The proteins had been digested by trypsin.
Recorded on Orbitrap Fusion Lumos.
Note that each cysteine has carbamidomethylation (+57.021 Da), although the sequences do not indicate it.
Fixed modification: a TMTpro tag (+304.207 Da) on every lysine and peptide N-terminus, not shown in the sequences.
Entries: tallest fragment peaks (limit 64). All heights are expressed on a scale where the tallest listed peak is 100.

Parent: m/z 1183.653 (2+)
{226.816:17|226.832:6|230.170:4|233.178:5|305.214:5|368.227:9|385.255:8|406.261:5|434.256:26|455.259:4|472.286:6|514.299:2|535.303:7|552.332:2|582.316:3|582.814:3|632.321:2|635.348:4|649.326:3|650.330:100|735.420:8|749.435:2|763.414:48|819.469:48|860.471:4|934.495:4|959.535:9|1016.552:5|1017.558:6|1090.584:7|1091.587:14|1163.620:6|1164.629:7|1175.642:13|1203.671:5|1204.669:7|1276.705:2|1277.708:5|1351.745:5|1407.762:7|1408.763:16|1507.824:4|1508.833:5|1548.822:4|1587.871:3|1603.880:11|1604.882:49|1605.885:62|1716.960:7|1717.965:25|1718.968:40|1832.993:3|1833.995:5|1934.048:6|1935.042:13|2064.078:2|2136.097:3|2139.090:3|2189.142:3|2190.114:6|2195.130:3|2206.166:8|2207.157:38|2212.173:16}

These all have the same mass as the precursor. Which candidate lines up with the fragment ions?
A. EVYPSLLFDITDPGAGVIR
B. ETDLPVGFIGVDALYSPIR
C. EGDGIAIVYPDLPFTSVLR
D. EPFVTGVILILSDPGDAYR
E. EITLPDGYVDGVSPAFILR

ETDLPVGFIGVDALYSPIR, listed as B. How many b and y ions does each candidate match? 2 for A, 19 for B, 2 for C, 1 for D and 1 for E.

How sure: near certain, 99%
Peak identities: 305.214 -> whole tag | 368.227 -> y3-NH3 | 385.255 -> y3 | 406.261 -> a1 | 434.256 -> b1 | 455.259 -> y4-NH3 | 472.286 -> y4 | 514.299 -> PVGFI internal | 535.303 -> b2 | 632.321 -> b3-H2O | 635.348 -> y5 | 650.330 -> b3 | 735.420 -> a4 | 763.414 -> b4 | 819.469 -> y7 | 860.471 -> b5 | 934.495 -> y8 | 959.535 -> b6 | 1016.552 -> b7 | 1017.558 -> b7 13C | 1090.584 -> y10 | 1163.620 -> b8 | 1164.629 -> b8 13C | 1203.671 -> y11 | 1276.705 -> b9 | 1407.762 -> y13 | 1603.880 -> y15 | 1716.960 -> y16